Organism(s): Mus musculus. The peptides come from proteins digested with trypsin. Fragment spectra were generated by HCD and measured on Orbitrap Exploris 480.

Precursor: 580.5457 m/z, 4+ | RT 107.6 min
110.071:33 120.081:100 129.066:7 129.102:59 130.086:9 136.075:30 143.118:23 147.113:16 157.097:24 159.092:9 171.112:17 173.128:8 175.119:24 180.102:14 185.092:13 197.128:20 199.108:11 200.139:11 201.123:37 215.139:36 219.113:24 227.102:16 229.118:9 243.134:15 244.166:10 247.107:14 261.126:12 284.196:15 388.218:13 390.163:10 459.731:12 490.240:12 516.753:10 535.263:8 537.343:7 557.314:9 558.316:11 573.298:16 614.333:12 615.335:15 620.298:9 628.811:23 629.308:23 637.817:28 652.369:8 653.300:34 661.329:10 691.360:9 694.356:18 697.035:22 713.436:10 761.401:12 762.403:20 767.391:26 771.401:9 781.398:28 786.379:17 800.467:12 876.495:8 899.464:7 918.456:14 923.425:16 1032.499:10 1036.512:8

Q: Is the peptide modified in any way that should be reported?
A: No modifications to list.

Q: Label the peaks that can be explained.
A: {"110.07": "imm H", "120.08": "imm F", "136.08": "imm Y", "159.09": "imm W", "175.12": "y1", "200.14": "int(AK)", "201.12": "int(LD-CO)", "215.14": "a2", "229.12": "int(LD)", "243.13": "b2", "459.73": "y6++", "490.24": "y3", "516.75": "y7++", "537.34": "b5-H2O", "573.30": "y8++", "628.81": "y9-H2O++", "629.31": "y9-NH3++", "637.82": "y9++", "652.37": "b6-H2O", "653.30": "y4", "694.36": "y10++", "767.39": "b7-H2O", "781.40": "y5", "918.46": "y6", "1032.50": "y7"}

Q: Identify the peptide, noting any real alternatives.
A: EIAKLDDFLELNHKYWER
Reliability: 90%

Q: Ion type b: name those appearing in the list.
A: b2.

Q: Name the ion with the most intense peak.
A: m/z 120.081: imm F, the immonium ion of phenylalanine.

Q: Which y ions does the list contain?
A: y1, y3, y4, y5, y6, y7, y8, y9 and y10.